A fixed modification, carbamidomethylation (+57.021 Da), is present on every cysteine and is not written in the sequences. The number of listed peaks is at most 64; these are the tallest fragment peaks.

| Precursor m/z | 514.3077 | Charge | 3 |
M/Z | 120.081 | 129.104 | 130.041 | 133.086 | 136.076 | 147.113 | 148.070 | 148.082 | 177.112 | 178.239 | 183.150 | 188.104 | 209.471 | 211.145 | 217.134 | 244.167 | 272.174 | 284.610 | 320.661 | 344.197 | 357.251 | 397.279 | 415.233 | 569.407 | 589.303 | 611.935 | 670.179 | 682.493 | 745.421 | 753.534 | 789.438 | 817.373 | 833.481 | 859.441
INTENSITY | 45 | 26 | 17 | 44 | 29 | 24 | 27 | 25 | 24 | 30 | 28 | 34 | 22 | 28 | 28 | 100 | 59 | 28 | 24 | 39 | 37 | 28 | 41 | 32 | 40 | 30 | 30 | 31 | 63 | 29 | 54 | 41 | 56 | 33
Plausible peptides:
1. LGAEAFAQALLVIPK [99%]
Formula: C73H121N17O19 | From protein: T-complex protein 1 subunit zeta (cct-6, P46550) | Residues: 439-453 | Taxon: Caenorhabditis elegans | Order taken from the database: L1-F6, A7-Q8, L11-V12
Fragment assignments: y2 244.167, immonium F 120.081, b6 589.303, y3 357.251, b9 859.441, y5 569.407, y6 682.493, y7 753.534, y1-H2O 129.104, y1 147.113

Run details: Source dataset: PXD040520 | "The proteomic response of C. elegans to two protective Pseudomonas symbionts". Organism: Caenorhabditis elegans. Sample details: material: whole body; genotype: wild type; treatment: Pseudomonas lurida MYb11; time: 12 h post L4 (young adult); medium: peptone-free medium plates. Proteins were subjected to digestion with trypsin. Instrument: Orbitrap Fusion Lumos, HCD.